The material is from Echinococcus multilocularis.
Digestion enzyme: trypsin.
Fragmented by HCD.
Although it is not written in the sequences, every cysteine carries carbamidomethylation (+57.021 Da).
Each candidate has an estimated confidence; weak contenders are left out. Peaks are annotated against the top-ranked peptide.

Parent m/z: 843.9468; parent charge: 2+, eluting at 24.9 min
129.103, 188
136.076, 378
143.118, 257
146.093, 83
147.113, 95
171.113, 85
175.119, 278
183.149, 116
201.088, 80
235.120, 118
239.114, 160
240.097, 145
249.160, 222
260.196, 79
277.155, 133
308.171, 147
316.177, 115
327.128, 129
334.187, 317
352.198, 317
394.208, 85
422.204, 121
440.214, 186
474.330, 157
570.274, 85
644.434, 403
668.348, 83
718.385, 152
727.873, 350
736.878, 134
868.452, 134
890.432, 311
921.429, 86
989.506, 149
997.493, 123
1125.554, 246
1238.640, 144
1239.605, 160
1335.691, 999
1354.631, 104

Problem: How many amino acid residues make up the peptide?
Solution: 14 residues long.

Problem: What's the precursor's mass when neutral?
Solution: In daltons, 1685.879, from (m/z − 1.00728) × 2.

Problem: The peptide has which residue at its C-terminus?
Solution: Arginine, i.e. R.

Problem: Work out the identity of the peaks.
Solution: 175.119 (y1); 868.452 (y7); 997.493 (y8); 1125.554 (y9); 1238.640 (y10); 1335.691 (y11); 668.348 (y11 2+); 736.878 (y12 2+); 352.198 (b3); 727.873 (y12-H2O 2+); 334.187 (b3-H2O); 235.120 (int HP); 239.114 (int TH); 136.076 (imm. Y)

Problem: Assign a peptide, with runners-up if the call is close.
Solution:
- ITHPIQEYTSTLQR - high
Further peaks fit a co-eluting peptide: QQSIMVGMGNKDSYVGDEAQSKR (3+, m/z 843.40): 718.385 (y6); 890.432 (y8); 989.506 (y9); 1239.605 (y11); 1354.631 (y12)